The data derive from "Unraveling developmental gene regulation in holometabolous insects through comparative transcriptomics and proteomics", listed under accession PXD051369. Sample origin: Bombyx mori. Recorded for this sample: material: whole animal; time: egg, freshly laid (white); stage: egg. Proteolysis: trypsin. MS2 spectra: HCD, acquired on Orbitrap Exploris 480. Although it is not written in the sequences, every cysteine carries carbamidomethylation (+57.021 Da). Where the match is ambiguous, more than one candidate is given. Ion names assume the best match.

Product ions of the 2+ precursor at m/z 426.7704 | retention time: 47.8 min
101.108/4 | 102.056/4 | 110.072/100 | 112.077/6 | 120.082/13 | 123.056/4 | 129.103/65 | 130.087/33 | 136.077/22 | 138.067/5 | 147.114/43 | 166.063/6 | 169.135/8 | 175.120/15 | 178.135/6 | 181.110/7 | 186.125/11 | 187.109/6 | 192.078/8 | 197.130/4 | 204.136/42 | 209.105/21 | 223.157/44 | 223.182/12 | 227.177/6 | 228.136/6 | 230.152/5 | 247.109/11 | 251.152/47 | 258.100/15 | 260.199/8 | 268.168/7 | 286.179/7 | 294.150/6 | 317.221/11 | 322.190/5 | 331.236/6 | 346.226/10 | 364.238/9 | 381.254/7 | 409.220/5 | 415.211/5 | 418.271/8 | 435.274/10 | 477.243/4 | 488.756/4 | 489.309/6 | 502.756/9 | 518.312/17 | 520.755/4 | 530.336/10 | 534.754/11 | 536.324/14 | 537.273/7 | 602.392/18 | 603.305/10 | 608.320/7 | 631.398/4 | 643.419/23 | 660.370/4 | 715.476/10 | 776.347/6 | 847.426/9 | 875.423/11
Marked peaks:
| m/z | ion |
|---|---|
| 147.114 | y(1) |
| 204.136 | y(2) |
| 317.221 | y(3) |
| 418.271 | y(4) |
| 489.309 | y(5) |
| 602.392 | y(6) |
| 715.476 | y(7) |
| 251.152 | b(2) |
| 364.238 | b(3) |
| 435.274 | b(4) |
| 536.324 | b(5) |
| 129.103 | y(1)-H2O |
| 130.087 | y(1)-NH3 |
| 186.125 | y(2)-H2O |
| 187.109 | y(2)-NH3 |
| 346.226 | b(3)-H2O |
| 518.312 | b(5)-H2O |
| 631.398 | b(6)-H2O |
| 223.157 | a(2) |
| 227.177 | int LL |
| 268.168 | int LAT-H2O |
| 286.179 | int LAT |
| 101.108 | immonium K |
| 110.072 | immonium H |
Plausible peptides:
1. HLLATIGK - 0.99
Mods: none
Molecular formula: C39H69N11O10
Theoretical neutral mass: 851.5229 Da
Share of listed intensity explained: 61%
Backbone bonds with an ion: 7 of 7
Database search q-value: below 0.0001
From protein: Gem-associated protein 5 (A0A8R2DLY2)
Position in protein: 381-388
Organism: Bombyx mori
Measured neutral mass: 851.526 Da
Order not fixed by the main ion series: none